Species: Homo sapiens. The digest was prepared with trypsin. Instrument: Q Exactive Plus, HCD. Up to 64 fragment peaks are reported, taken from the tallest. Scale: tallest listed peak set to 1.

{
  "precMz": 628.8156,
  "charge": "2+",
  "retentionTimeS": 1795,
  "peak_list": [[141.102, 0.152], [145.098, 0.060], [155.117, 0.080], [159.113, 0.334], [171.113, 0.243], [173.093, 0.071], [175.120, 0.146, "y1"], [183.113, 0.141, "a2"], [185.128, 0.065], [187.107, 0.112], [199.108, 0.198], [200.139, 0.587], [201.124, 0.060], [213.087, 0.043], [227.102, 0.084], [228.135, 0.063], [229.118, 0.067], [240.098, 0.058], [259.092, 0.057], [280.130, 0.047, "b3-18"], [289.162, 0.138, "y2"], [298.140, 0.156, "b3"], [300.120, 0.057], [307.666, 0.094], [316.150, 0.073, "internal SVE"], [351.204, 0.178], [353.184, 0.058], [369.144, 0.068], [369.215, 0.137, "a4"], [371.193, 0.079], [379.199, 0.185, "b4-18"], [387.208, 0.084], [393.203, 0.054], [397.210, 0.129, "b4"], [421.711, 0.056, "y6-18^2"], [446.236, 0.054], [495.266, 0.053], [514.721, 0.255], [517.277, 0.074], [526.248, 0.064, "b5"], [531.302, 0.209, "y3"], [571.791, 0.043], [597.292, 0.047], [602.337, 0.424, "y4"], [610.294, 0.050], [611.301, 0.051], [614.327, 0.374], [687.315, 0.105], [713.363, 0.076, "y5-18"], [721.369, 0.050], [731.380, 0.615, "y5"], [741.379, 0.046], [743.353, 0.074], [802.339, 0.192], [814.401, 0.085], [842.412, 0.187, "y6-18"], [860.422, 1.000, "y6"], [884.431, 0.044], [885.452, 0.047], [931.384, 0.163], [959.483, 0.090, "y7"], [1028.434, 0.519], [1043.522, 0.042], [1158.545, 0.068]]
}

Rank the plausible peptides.
[Gln->pyro-Glu]-QVSVEEAK[GG]NR
Assignment confidence: very strong, 99%
Apparently also in the isolation window: TPPDSVKDASAAEPAAAER/3 at m/z 628.31, with b2 199.108, y4 446.236, y5 517.277, b6 597.292, y6 614.327, y8 814.401, y12 1158.545